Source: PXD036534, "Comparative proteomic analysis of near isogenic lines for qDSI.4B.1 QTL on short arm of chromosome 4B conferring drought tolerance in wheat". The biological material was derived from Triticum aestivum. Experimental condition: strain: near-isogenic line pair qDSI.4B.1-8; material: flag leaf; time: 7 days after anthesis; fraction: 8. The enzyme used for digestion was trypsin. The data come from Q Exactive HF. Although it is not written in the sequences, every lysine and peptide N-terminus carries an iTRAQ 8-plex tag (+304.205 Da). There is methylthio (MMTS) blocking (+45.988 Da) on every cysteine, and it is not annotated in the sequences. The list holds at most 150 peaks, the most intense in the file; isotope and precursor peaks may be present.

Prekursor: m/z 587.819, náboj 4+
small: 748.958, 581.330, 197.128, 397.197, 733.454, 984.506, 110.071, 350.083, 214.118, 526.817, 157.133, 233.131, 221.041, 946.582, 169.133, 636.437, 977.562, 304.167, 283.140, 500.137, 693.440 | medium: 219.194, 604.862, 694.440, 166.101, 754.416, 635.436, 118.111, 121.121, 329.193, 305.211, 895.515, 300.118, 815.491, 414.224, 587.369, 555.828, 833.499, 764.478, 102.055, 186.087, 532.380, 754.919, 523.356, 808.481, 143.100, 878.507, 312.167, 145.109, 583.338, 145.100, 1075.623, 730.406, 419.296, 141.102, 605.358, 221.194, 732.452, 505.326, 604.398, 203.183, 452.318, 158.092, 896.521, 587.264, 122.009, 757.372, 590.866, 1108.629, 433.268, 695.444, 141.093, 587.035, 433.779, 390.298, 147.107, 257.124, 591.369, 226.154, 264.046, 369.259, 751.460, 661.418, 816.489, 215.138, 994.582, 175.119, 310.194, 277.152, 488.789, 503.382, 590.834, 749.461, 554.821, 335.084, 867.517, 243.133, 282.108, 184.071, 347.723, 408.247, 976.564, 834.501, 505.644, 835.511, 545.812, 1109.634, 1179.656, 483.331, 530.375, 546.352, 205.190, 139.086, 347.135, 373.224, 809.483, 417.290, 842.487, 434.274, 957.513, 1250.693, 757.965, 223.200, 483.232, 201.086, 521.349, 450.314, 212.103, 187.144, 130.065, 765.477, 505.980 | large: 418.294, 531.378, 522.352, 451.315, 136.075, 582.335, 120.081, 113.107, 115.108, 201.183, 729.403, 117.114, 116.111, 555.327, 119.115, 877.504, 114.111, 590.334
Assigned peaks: y1 451.32 | y2 522.35 | y3 635.44 | y4 764.48 | y6 984.51 | b1 418.29 | b2 531.38 | b3 694.44 | b4 751.46 | b5 808.48 | b6 895.52 | b7 994.58 | b8 1108.63 | b9 1179.66 | b10 1250.69 | y2-NH3 505.33 | b6-H2O 877.50 | b7-H2O 976.56 | a1 390.30 | a2 503.38 | a6 867.52 | NA-CO internal 158.09 | NA internal 186.09 | AE internal 201.09 | VN internal 214.12 | EL-CO internal 215.14 | CA internal 221.04 | EL internal 243.13 | NAA internal 257.12 | NC internal 264.05 | IY internal 277.15 | ANC internal 335.08 | CAE internal 350.08 | imm(E) 102.06 | imm(Y) 136.08 | intact tag 305.21 | reporter 113.11 | reporter 114.11 | reporter 115.11 | reporter 116.11 | reporter 117.11 | reporter 118.11 | reporter 119.12 | reporter 121.12 | b1 iso1 419.30 | y1 iso1 452.32 | y2 iso1 523.36 | b2 iso1 532.38 | y3 iso1 636.44 | b3 iso1 695.44 | y4 iso1 765.48 | b5 iso1 809.48 | b6-H2O iso1 878.51 | b6 iso1 896.52 | b7-H2O iso1 977.56 | b8 iso1 1109.63
Matches:
* IIYGGSVNAANCAELAK 0.99
Modifications: only the fixed ones
Chemical formula: C88[13C]14H170N26[15N]2O30S2
Monoisotopic mass: 2347.2489 Da
Bond coverage: 15 of 16